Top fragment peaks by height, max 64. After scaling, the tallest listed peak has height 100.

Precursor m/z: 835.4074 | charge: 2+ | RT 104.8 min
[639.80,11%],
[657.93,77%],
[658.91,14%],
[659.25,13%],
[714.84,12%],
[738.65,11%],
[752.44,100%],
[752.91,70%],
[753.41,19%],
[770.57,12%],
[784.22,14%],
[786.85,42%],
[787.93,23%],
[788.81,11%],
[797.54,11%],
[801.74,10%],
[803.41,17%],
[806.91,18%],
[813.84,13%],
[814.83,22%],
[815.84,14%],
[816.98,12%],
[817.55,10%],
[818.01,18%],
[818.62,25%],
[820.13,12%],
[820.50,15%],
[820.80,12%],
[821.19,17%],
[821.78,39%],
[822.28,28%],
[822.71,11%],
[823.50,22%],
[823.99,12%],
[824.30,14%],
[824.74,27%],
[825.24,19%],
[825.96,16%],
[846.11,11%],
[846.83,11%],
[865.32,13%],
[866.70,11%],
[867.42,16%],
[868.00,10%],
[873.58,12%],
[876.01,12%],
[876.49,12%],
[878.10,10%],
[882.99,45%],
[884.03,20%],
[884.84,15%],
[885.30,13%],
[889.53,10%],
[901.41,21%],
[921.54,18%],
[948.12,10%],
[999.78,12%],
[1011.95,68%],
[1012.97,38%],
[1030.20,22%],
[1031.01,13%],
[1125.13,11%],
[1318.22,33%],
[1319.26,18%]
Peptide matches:
1. [TMT6plex]-EWIGPAFC[Carbamidomethyl]QWF, probability 90%
Chemical formula: C79[13C]4H109N16[15N]O18S
Calculated monoisotopic mass: 1668.7962 Da
Error: +2.4 ppm
Explained intensity: 33%
Backbone bonds with an ion: 5 of 10
From protein: Carboxypeptidase A6 (CPA6, Q8N4T0)
Organism: Homo sapiens
Observed mass: 1668.800 Da
Peptide ends: one end was not made by the enzyme
Peak labels: y4 (639.80); y5 (786.85); y8 (1011.95); y9 (1125.13); b3 (657.93); b6 (882.99); b7 (1030.20); b9 (1318.22); b3 iso1 (658.91); y5 iso1 (787.93); b6 iso1 (884.03); y8 iso1 (1012.97); b7 iso1 (1031.01); b9 iso1 (1319.26)

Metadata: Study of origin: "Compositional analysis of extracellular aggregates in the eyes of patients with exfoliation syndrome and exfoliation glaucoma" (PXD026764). The specimen is from Homo sapiens. The sample: material: lens capsule; fraction: 35% acetonitrile elution step. The digesting enzyme was trypsin. Instrument: Orbitrap Fusion (fragmentation by CID). Expect fragment mass errors of up to 0.5 m/z.